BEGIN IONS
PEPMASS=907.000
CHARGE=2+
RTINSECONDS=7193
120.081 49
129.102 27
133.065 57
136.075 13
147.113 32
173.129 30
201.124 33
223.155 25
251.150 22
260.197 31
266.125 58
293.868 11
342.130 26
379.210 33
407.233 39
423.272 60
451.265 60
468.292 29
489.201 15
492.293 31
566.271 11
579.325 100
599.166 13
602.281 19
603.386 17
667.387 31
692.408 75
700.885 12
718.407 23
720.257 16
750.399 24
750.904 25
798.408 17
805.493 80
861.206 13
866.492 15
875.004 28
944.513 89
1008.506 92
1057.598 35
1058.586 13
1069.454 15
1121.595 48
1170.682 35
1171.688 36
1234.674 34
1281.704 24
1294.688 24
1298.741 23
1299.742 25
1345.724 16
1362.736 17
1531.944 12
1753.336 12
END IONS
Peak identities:
y1 +K	147.113
y2 +L	260.197
y3 +M(ox)	407.233
y5 +FL	667.387
y8 +PED	1008.506
y9 +L	1121.595
y10 +L	1234.674
y11 +Q	1362.736
y12++ +H	750.399
b2 +SL	201.124
b4 +LH	451.265
b5 +Q	579.325
b6 +L	692.408
b7 +L	805.493
y1-H2O	129.102
y5-CH4SO	603.386
y8-CH4SO	944.513
y9-CH4SO	1057.598
y10-CH4SO	1170.682
y11-CH4SO	1298.741
a2	173.129
a4	423.272
precursor-CH4SO++	875.004
internal LH-CO	223.155
internal LH	251.150
internal HQ	266.125
internal PED	342.130
internal LHQ	379.210
internal PEDF	489.201
internal LLHQ	492.293
internal PEDFL	602.281
imm F	120.081
y12++ 13C	750.904
y10-CH4SO 13C	1171.688
y11-CH4SO 13C	1299.742
Sequences that fit:
  SLLHQLLPEDFLM(ox)LK: 99%
Chemical formula: C84H137N19O23S | Backbone bonds with an ion: 10 of 14 | From protein: NFX1-type zinc finger-containing protein 1 (ZNFX1, Q9P2E3) | Protein's organism: Homo sapiens

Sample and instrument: Organism: Homo sapiens. Conditions of this sample: strain: MDA-MB-231; material: cell lysate; extract: RNA pull-down with biotinylated antisense probe, on-bead tryptic digest. The sample was digested using trypsin. MS/MS on Orbitrap Exploris 480, fragmentation by HCD.